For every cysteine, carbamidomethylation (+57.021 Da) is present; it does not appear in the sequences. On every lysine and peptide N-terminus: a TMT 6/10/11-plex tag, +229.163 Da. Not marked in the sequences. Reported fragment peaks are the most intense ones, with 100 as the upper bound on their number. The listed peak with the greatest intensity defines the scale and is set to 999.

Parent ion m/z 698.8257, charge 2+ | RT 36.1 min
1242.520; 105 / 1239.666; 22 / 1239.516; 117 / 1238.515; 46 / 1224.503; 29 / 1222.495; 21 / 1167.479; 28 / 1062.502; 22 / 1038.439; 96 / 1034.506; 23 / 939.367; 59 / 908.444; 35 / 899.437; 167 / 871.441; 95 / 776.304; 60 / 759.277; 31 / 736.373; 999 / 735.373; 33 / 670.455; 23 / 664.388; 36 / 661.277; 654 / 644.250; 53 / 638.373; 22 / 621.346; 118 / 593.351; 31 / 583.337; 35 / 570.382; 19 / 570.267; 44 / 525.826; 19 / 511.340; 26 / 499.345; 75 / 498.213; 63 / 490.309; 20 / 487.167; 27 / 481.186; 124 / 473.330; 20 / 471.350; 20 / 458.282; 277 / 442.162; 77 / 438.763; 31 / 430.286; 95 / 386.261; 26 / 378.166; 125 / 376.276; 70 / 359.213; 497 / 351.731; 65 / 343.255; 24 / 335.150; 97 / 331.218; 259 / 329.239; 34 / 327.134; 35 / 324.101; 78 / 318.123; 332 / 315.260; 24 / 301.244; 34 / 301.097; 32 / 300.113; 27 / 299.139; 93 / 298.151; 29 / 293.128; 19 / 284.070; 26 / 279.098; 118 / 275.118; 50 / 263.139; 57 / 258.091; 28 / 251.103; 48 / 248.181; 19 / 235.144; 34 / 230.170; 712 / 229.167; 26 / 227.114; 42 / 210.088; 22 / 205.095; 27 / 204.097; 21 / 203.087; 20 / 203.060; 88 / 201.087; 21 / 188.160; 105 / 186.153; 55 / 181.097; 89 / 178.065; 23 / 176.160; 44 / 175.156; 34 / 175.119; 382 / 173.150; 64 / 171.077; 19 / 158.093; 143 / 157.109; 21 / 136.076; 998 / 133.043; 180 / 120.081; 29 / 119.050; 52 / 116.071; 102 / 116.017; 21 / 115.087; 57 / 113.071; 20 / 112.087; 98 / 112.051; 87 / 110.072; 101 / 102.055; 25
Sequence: EVYDYYCR, 99%
Mods: only the fixed ones | Elemental formula: C60[13C]4H90N13[15N]O19S | Theoretical neutral mass: 1395.6332 Da | Precursor mass error: +2.6 ppm | Backbone bonds with an ion: 7 of 7 | Protein match: Titin (Ttn, A2ASS6) | Position in protein: 33452-33459
Peak labels: 736.373 [b4] | 136.076 [immonium Y] | 230.170 [cleaved tag] | 661.277 [y4] | 359.213 [b1] | 175.119 [y1] | 318.123 [y2-NH3] | 458.282 [b2] | 331.218 [a1] | 133.043 [immonium C(cam)] | 899.437 [b5] | 158.093 [y1-NH3] | 378.166 [int. VYD] | 481.186 [y3-NH3] | 279.098 [int. YD] | 621.346 [b3] | 112.087 [immonium R-NH3] | 335.150 [y2] | 1038.439 [y7] | 430.286 [a2] | 871.441 [a5] | 299.139 [int. YY-CO] | 324.101 [int. YC] | 442.162 [int. YDY] | 498.213 [y3] | 776.304 [y5] | 939.367 [y6] | 263.139 [int. VY] | 644.250 [y4-NH3] | 251.103 [int. YD-CO] | 327.134 [int. YY] | 235.144 [int. VY-CO] | 759.277 [y5-NH3] | 593.351 [a3] | 487.167 [int. YYC] | 102.055 [immonium E] | 1034.506 [a6] | 1062.502 [b6] | 157.109 [y1-H2O]

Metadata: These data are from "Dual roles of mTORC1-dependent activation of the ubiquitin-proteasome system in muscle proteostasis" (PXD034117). Material from Mus musculus was analysed. Sample details: material: skeletal muscle. Peptides were produced with trypsin as the protease. The experiment used Q Exactive HF as its mass spectrometer.